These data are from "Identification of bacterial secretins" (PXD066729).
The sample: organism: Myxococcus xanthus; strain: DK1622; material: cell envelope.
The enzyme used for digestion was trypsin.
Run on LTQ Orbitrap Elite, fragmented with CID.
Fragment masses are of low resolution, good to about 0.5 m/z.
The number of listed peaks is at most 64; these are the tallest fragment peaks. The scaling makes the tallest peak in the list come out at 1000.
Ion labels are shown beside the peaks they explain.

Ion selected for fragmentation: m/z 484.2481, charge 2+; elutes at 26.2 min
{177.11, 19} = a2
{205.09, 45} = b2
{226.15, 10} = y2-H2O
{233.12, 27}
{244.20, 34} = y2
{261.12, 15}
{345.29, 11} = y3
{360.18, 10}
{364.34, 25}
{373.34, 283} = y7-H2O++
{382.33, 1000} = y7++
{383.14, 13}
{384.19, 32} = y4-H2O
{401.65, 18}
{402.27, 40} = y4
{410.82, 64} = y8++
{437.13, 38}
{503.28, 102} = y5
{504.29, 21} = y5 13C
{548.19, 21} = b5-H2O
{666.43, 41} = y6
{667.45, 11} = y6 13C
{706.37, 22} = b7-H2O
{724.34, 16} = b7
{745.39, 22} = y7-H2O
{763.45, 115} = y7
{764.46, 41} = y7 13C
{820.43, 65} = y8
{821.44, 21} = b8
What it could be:
1. FGPYTGTPK - 99%
Monoisotopic mass: 966.4811 Da | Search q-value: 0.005 | Source protein: Membrane protein (MXAN_6083, Q1CZF5) | Protein positions: 12-20 | Precursor neutral mass: 966.482 Da | Cleavage: one end was not made by the enzyme